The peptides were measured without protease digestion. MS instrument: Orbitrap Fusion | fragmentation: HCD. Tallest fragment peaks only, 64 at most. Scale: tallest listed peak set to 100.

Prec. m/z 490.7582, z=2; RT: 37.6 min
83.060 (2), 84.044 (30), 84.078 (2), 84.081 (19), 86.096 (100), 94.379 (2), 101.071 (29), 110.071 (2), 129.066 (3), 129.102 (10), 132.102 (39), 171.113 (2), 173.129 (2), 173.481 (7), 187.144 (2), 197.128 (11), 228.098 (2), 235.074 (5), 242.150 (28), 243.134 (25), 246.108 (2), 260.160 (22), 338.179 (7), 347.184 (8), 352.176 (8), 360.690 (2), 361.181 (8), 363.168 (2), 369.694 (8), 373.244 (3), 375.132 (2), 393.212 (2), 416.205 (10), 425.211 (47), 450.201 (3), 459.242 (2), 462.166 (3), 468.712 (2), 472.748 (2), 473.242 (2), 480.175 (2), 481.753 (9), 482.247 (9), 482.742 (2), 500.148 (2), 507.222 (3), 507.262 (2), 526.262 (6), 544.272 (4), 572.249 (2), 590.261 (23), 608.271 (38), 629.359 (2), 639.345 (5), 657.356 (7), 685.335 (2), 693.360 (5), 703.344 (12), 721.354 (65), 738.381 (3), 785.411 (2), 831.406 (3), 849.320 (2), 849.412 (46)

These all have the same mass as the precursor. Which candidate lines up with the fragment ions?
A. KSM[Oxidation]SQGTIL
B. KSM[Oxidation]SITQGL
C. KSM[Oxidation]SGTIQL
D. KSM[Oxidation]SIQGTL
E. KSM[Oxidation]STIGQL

The answer is KSM[Oxidation]SGTIQL, option C.

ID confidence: 0.99
What each peak is:
132.10 → y1
260.16 → y2
373.24 → y3
363.17 → b3
450.20 → b4
507.22 → b5
608.27 → b6
721.35 → b7
361.18 → b7^2+
849.41 → b8
425.21 → b8^2+
242.15 → y2-H2O
243.13 → y2-NH3
544.27 → b6-CH4SO
590.26 → b6-H2O
657.36 → b7-CH4SO
703.34 → b7-H2O
352.18 → b7-H2O^2+
785.41 → b8-CH4SO
831.41 → b8-H2O
416.21 → b8-H2O^2+
693.36 → a7
481.75 → precursor-H2O^2+
482.25 → precursor-NH3^2+
228.10 → int SGT-H2O
235.07 → int SM[Oxidation]
246.11 → int SGT
84.04 → imm. Q-NH3
84.08 → imm. K-NH3
86.10 → imm. L/I
101.07 → imm. Q